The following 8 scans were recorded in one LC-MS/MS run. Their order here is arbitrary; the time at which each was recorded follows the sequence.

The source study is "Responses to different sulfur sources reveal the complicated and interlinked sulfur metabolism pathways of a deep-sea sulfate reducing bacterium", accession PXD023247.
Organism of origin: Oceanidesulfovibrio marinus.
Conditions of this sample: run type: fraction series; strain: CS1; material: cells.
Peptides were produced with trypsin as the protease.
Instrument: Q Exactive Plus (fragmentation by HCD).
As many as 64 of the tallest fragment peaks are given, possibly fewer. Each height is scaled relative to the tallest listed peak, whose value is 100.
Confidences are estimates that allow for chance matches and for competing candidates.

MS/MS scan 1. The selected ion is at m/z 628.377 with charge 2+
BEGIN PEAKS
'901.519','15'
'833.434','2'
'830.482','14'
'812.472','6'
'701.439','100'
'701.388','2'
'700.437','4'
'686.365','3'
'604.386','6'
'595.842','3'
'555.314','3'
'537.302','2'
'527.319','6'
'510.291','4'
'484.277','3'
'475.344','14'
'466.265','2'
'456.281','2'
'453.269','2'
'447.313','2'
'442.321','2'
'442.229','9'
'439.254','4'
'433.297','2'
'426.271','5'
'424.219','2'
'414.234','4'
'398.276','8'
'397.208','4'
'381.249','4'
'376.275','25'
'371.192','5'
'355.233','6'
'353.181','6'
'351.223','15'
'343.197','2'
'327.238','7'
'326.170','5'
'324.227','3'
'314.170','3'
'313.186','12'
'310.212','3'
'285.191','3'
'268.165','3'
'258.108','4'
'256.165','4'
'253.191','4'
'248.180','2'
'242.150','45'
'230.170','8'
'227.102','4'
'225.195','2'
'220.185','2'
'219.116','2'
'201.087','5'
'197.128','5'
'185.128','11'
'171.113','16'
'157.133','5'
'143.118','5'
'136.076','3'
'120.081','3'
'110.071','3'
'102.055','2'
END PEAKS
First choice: GLALAEPEVK(+229.16)
ID confidence: 0.99
Alternatives: none close
What each peak is:
y1	376.275
y2	475.344
y3	604.386
y4	701.439
y5	830.482
y6	901.519
b2	171.113
b3	242.150
b4	355.233
b5	426.271
b6	555.314
y5-H2O	812.472
b6-H2O	537.302
a2	143.118
a4	327.238
a5	398.276
a6	527.319
int(LA-CO)	157.133
int(LA)	185.128
int(AE)	201.087
int(EP)	227.102
int(ALA)	256.165
int(LAE)	314.170
int(PEV)	326.170
immonium E	102.055
intact tag	230.170
Retention time: 31.2 min

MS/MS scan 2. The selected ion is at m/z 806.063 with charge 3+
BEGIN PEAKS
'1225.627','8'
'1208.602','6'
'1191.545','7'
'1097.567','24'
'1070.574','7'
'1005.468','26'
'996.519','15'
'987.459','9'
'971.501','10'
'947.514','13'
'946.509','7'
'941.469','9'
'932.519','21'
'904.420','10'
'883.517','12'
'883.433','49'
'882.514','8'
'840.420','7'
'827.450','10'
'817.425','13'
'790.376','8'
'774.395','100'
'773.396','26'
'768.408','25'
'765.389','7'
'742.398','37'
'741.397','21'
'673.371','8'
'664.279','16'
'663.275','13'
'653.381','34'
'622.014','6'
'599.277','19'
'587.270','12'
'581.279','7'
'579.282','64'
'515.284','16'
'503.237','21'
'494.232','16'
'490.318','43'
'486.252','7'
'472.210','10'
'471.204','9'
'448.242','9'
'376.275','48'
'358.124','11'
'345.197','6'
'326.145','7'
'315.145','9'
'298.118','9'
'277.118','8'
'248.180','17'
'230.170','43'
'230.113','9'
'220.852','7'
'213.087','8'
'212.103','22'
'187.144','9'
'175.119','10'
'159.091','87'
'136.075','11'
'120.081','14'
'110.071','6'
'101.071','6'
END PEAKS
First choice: (+229.16)-M(+15.99)AMPNNTWQTLDDYNK(+229.16)
ID confidence: 0.95
Alternatives: none close
What each peak is:
y1	376.275
y2	490.318
y3	653.381
y4	768.408
y5	883.433
y6	996.519
y7	1097.567
y8	1225.627
b2	448.242
b3	579.282
b5	790.376
b6	904.420
b7	1005.468
b8	1191.545
y8-NH3	1208.602
b3-CH4SO	515.284
b6-CH4SO	840.420
b7-CH4SO	941.469
b7-H2O	987.459
int(PN)	212.103
int(QT)	230.113
int(WQ)	315.145
int(PNN)	326.145
immonium Q	101.071
immonium Y	136.075
immonium W	159.091
intact tag	230.170
Retention time: 38.5 min

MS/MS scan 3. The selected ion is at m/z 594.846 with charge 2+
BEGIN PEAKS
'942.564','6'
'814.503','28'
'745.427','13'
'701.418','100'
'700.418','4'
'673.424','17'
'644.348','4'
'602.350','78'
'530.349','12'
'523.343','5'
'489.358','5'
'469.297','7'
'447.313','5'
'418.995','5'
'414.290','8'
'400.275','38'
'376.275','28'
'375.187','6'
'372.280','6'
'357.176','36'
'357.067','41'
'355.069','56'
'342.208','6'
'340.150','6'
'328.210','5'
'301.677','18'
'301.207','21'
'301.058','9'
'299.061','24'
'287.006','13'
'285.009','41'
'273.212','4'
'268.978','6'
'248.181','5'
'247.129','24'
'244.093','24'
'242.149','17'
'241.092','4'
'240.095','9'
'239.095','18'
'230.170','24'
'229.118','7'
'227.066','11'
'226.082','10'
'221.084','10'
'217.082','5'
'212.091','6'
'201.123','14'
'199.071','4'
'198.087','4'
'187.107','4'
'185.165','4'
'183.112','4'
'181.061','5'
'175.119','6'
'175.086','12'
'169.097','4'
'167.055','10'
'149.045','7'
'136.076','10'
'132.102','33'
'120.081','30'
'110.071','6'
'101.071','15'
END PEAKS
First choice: (+229.16)-AVW(+15.99)VIQDL
ID confidence: 0.90
Alternatives: none close
What each peak is:
y1	132.102
y2	247.129
y3	375.187
b1	301.207
b2	400.275
b3	602.350
b4	701.418
b5	814.503
b6	942.564
y2-H2O	229.118
y3-H2O	357.176
a1	273.212
a2	372.280
a4	673.424
immonium Q	101.071
intact tag	230.170
Retention time: 55.7 min

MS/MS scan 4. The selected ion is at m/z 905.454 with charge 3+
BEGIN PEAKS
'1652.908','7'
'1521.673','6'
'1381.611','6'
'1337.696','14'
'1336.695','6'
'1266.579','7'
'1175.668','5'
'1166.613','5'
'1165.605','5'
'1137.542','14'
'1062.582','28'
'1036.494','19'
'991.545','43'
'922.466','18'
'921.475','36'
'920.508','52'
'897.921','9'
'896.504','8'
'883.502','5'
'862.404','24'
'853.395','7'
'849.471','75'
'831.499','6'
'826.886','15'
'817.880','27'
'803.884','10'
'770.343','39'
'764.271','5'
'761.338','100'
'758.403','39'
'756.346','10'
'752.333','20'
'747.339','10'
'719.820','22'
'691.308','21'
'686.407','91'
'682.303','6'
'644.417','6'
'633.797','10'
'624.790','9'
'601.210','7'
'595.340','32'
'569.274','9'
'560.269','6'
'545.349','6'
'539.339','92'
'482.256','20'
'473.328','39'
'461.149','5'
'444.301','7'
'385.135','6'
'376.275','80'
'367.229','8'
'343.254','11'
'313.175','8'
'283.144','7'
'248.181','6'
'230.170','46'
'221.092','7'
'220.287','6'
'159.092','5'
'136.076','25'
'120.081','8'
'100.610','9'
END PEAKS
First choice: (+229.16)-HDIYYN(+0.98)TEDGTLAAAYFYK(+229.16)
ID confidence: 0.95
Alternatives: none close
What each peak is:
y1	376.275
y2	539.339
y3	686.407
y4	849.471
y5	920.508
y6	991.545
y7	1062.582
y8	1175.668
b1	367.229
b2	482.256
b3	595.340
b4	758.403
b5	921.475
b6	1036.494
b7	1137.542
b7²⁺	569.274
b8	1266.579
b8²⁺	633.797
b9	1381.611
b9²⁺	691.308
b10²⁺	719.820
b11²⁺	770.343
b12²⁺	826.886
b13²⁺	862.404
b14²⁺	897.921
b7-H2O²⁺	560.269
b8-H2O²⁺	624.790
b9-H2O²⁺	682.303
b11-H2O	1521.673
b11-H2O²⁺	761.338
b12-H2O²⁺	817.880
b13-H2O²⁺	853.395
int(N(+0.98)TED)	461.149
immonium F	120.081
immonium Y	136.076
intact tag	230.170
Retention time: 45.3 min

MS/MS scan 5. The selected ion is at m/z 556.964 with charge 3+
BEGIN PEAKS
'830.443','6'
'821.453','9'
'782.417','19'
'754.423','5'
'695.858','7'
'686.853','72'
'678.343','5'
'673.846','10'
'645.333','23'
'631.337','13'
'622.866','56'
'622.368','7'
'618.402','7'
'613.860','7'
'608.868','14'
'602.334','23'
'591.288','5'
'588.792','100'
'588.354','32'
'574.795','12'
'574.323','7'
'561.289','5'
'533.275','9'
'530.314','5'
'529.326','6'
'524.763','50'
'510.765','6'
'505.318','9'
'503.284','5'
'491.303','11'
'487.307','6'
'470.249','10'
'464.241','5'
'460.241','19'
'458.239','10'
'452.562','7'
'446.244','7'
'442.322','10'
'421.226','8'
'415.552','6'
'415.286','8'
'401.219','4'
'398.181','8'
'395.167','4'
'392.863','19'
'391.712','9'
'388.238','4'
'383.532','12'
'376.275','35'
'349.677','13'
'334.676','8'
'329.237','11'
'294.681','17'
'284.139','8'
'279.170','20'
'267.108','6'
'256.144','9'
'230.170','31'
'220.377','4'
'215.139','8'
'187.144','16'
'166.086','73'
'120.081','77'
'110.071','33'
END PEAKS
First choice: (+229.16)-MAAAAHHEQITLF
ID confidence: 0.99
Alternatives: none close
What each peak is:
y1	166.086
y2	279.170
b3	503.284
b4	574.323
b6	782.417
b6²⁺	391.712
b7²⁺	460.241
b8²⁺	524.763
b9²⁺	588.792
b10²⁺	645.333
b11²⁺	695.858
y10-H2O²⁺	574.795
b11-H2O²⁺	686.853
a6	754.423
int(IT-CO)	187.144
int(IT)	215.139
int(HE)	267.108
int(HEQ)	395.167
immonium H	110.071
immonium F	120.081
intact tag	230.170
Retention time: 35.9 min

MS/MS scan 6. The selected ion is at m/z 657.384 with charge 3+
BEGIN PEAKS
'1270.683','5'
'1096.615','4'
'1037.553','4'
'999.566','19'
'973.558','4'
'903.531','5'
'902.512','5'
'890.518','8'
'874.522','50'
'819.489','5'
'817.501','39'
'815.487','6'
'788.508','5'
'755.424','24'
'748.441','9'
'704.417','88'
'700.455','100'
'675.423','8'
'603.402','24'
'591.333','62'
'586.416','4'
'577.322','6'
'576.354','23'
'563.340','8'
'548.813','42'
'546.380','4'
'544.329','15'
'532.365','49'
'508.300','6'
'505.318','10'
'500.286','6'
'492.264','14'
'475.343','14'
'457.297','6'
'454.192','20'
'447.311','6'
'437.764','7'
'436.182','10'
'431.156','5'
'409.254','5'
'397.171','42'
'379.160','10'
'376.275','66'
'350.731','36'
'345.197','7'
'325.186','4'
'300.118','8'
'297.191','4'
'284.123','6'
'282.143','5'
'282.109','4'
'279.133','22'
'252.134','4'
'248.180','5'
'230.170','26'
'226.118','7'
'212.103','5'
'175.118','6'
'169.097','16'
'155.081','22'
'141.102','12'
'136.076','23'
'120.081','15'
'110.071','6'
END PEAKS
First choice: (+229.16)-DFVIIGPPSDPAGVK(+229.16)
ID confidence: 0.99
Alternatives: none close
What each peak is:
y1	376.275
y2	475.343
y3	532.365
y4	603.402
y5	700.455
y5²⁺	350.731
y6	815.487
y7	902.512
y8	999.566
y8²⁺	500.286
y9	1096.615
y9²⁺	548.813
y10²⁺	577.322
b1	345.197
b2	492.264
b3	591.333
b4	704.417
b5	817.501
b6	874.522
b10	1270.683
a3	563.340
int(PA-CO)	141.102
int(GP)	155.081
int(PA)	169.097
int(PAG)	226.118
int(GPP)	252.134
int(PSD-H2O)	282.109
int(PPS)	282.143
int(DPA)	284.123
int(PSD)	300.118
int(PAGV)	325.186
int(PPSD)	397.171
immonium F	120.081
intact tag	230.170
Retention time: 49.3 min

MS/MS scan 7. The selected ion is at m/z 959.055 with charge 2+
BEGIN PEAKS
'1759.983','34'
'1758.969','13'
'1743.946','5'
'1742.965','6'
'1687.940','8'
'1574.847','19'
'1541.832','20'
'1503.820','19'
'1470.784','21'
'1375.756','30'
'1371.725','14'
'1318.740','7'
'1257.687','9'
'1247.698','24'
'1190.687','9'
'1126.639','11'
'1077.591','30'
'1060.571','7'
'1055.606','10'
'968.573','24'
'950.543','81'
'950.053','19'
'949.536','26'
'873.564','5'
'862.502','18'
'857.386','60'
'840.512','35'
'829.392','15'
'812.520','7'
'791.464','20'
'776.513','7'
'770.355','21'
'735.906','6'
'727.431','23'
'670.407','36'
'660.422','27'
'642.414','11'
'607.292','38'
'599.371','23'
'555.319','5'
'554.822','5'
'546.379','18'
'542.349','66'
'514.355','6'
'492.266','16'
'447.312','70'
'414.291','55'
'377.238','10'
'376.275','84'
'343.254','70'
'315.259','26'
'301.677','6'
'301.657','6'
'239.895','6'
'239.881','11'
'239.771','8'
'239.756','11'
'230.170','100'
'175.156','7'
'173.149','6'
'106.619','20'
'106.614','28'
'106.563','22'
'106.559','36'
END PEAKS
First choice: (+229.16)-LAQGAGIQSAMNVAK(+229.16)
ID confidence: 0.99
Alternatives: none close
What each peak is:
y1	376.275
y2	447.312
y3	546.379
y4	660.422
y5	791.464
y6	862.502
y7	949.536
y8	1077.591
y10	1247.698
y11	1318.740
y12	1375.756
y13	1503.820
y14	1574.847
b1	343.254
b2	414.291
b3	542.349
b4	599.371
b5	670.407
b6	727.431
b7	840.512
b8	968.573
b9	1055.606
b10	1126.639
b11	1257.687
b12	1371.725
b13	1470.784
b14	1541.832
y4-H2O	642.414
y8-NH3	1060.571
a1	315.259
a3	514.355
a7	812.520
parent-H2O²⁺	950.053
parent-NH3²⁺	950.543
intact tag	230.170
Retention time: 37.6 min

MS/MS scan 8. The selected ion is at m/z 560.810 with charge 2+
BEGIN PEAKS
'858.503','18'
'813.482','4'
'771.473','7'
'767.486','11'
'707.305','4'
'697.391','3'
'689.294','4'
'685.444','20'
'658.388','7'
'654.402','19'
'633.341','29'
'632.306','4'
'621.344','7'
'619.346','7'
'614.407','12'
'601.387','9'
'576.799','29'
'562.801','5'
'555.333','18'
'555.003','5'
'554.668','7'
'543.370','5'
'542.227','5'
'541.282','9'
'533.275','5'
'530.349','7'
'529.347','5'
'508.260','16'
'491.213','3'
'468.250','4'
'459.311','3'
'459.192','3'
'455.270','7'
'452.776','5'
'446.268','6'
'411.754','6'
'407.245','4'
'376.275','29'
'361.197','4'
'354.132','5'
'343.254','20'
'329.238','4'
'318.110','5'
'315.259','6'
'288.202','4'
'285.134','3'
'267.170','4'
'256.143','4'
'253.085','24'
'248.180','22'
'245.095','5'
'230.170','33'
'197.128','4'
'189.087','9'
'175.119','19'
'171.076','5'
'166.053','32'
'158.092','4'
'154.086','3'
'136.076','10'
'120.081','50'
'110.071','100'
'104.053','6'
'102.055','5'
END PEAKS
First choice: (+229.16)-IPDVITSM(+15.99)
ID confidence: 0.99
Alternatives: none close
What each peak is:
y1	166.053
y2	253.085
y3	354.132
b1	343.254
b3	555.333
b4	654.402
b5	767.486
y1-CH4SO	102.055
y2-CH4SO	189.087
a1	315.259
immonium M	104.053
intact tag	230.170
Retention time: 41.0 min